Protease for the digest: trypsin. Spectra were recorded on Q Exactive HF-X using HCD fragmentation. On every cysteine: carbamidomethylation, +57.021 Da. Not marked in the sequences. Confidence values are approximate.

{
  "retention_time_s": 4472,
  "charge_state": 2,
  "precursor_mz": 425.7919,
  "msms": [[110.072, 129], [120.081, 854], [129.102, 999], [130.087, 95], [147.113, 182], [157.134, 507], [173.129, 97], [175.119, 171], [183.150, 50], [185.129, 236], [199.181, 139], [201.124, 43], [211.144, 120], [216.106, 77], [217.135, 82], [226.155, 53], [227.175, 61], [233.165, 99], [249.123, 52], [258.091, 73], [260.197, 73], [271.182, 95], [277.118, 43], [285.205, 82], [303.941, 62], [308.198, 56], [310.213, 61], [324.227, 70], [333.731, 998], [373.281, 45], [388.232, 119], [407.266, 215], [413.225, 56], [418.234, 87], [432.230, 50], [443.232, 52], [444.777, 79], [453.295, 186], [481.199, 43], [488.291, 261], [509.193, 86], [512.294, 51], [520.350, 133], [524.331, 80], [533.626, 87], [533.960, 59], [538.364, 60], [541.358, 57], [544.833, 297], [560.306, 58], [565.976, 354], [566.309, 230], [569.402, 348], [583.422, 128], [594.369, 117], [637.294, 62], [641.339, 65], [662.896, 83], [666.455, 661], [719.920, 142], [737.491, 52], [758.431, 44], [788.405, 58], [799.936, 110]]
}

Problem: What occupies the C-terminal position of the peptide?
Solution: It is lysine (K).

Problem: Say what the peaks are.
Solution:
147.113  y1 +K
260.197  y2 +I
569.402  y5 +PLV
285.205  y5 2+
666.455  y6 +P
333.731  y6 2+
737.491  y7 +A
185.129  b2 +LA
129.102  y1-H2O
130.087  y1-NH3
157.134  a2
308.198  PPL internal
310.213  PLV internal
407.266  PPLV internal
520.350  PPLVI internal

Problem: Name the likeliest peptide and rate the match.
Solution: LAPPLVIK (very high, 98%)

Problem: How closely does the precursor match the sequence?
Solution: Calculated m/z 425.7917 implies an error of +0.6 ppm.

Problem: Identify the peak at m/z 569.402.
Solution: Identity of m/z 569.402: y5 - the last 5 residues (PLVIK), charge 1+.

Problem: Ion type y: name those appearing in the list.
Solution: y1, y2, y5, y6 and y7.

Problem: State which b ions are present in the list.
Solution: b2.